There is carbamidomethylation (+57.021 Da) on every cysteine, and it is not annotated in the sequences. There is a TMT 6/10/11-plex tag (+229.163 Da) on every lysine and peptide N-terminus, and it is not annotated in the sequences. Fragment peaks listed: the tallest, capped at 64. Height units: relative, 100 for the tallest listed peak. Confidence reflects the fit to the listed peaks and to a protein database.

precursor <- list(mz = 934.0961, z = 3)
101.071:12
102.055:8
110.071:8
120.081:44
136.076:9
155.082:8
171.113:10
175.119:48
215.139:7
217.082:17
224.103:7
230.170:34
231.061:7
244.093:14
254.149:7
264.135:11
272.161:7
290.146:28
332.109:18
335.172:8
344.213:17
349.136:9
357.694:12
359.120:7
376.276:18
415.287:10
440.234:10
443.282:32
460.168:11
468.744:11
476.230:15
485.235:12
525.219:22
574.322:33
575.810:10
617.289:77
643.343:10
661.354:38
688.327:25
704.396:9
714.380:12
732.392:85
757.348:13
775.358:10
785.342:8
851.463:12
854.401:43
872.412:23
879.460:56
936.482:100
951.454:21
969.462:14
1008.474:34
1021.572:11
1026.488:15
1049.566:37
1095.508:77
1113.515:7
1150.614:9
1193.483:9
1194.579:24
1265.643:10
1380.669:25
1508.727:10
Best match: NVMSAFGLTDDQVS[Phospho]GPPSAPTEDR
Match confidence: 0.80
Other candidates: NVMSAFGLTDDQVSGPPS[Phospho]APTEDR - 0.15
The doubt is over which residue is modified.
Protein: RCG52996, isoform CRA_a (Tfg, Q6AYR1); Species: Rattus norvegicus; Measured neutral mass: 2799.266 Da
What each peak is, assuming the first:
101.071:12 [immonium Q]
102.055:8 [immonium E]
110.071:8 [unassigned]
120.081:44 [immonium F]
136.076:9 [unassigned]
155.082:8 [internal GP]
171.113:10 [internal GL]
175.119:48 [y(1)]
215.139:7 [internal LT]
217.082:17 [internal TD]
224.103:7 [unassigned]
230.170:34 [cleaved tag]
231.061:7 [internal DD]
244.093:14 [internal DQ]
254.149:7 [internal GLT-H2O]
264.135:11 [unassigned]
272.161:7 [internal GLT]
290.146:28 [y(2)]
332.109:18 [internal TDD]
335.172:8 [unassigned]
344.213:17 [b(1)]
349.136:9 [unassigned]
357.694:12 [unassigned]
359.120:7 [internal DDQ]
376.276:18 [unassigned]
415.287:10 [a(2)]
440.234:10 [unassigned]
443.282:32 [b(2)]
460.168:11 [internal TDDQ]
468.744:11 [unassigned]
476.230:15 [y(9)-H2O++]
485.235:12 [y(9)++]
525.219:22 [unassigned]
574.322:33 [b(3)]
575.810:10 [unassigned]
617.289:77 [y(5)]
643.343:10 [b(4)-H2O]
661.354:38 [b(4)]
688.327:25 [y(6)]
704.396:9 [a(5)]
714.380:12 [b(5)-H2O]
732.392:85 [b(5)]
757.348:13 [y(7)-H2O]
775.358:10 [y(7)]
785.342:8 [unassigned]
851.463:12 [a(6)]
854.401:43 [y(8)-H2O]
872.412:23 [y(8)]
879.460:56 [b(6)]
936.482:100 [b(7)]
951.454:21 [y(9)-H2O]
969.462:14 [y(9)]
1008.474:34 [y(10)-H2O]
1021.572:11 [a(8)]
1026.488:15 [y(10)]
1049.566:37 [b(8)]
1095.508:77 [y(11)-H3PO4]
1113.515:7 [unassigned]
1150.614:9 [b(9)]
1193.483:9 [y(11)]
1194.579:24 [y(12)-H3PO4]
1265.643:10 [b(10)]
1380.669:25 [b(11)]
1508.727:10 [b(12)]

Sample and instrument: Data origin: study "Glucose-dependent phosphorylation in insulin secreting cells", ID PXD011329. Organism: Rattus norvegicus. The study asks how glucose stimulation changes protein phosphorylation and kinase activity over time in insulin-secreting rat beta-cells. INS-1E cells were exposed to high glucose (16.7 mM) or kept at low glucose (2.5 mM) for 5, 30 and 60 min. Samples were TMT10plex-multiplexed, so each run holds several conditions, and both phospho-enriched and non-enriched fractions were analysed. Conditions of this sample: strain: INS-1E; material: cell lysate; medium: Krebs-Ringer bicarbonate HEPES buffer; extract: TiO2 phosphopeptide-enriched; multiplexed conditions: high glucose 16.7 mM and low glucose 2.5 mM at 5, 30 and 60 min. Enzymatic digestion was performed using trypsin. Acquisition instrument: LTQ Orbitrap Elite.